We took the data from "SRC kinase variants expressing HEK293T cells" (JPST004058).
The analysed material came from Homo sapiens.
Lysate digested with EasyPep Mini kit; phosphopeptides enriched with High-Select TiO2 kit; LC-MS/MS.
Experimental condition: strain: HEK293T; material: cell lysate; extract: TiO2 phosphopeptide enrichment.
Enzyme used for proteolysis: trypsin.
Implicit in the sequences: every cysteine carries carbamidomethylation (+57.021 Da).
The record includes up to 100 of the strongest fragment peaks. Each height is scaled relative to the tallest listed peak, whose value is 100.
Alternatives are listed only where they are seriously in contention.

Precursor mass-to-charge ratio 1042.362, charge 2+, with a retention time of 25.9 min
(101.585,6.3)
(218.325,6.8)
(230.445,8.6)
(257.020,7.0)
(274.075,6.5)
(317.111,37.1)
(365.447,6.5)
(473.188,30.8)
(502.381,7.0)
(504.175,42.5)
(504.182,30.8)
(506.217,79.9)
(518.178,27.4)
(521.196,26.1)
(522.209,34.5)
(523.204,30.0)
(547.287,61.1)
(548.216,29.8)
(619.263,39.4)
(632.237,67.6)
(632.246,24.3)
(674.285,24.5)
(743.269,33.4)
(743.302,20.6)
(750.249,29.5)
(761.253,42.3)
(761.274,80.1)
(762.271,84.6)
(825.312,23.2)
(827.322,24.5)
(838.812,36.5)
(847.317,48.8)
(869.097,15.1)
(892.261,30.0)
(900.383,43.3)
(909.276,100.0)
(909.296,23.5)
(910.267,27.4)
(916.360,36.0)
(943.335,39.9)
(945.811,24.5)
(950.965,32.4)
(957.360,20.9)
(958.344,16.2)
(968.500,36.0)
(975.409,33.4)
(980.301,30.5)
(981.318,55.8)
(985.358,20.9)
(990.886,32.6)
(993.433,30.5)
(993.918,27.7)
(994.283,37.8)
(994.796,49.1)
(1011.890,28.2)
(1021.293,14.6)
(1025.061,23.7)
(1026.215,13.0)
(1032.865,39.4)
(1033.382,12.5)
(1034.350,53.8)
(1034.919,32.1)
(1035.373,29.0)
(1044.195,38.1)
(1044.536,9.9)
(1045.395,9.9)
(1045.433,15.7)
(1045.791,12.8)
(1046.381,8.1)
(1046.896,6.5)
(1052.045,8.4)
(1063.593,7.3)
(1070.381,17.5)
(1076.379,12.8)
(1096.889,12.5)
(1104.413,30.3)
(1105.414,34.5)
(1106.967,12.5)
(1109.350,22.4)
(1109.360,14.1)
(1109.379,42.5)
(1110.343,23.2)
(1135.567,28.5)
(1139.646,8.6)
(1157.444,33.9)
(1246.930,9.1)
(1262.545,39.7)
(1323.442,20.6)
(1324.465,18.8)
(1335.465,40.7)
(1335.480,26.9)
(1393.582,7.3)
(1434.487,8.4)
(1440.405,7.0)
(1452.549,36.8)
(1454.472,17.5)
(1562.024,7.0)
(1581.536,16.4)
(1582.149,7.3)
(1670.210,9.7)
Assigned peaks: y4 (506.217); y6 +CY[Phospho] (909.276); y7 +A (980.301); y8 +E (1109.350); y10 +DV (1323.442); y13^2+ +LQE (847.317); b4 (504.175); b5 +Q (632.237); b6 +E (761.274); b9 +DVE (1104.413); b11 +AC (1335.480); y11-H2O (1434.487); y13-NH3^2+ (838.812); b6-H2O (743.269); b8-H2O (957.360); b8-NH3 (958.344); b10-H2O (1157.444); internal EDVE (473.188); b9 13C (1105.414)
Shortlist:
  DCDLQEDVEACY[Phospho]NCGR	99%
PTMs: phosphorylation on Y12
Formula: C77H119N24O36PS3
Bond coverage: 9 of 15
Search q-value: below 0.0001
Order not shown by the fragments: D1-D3, D7-V8, N13-R16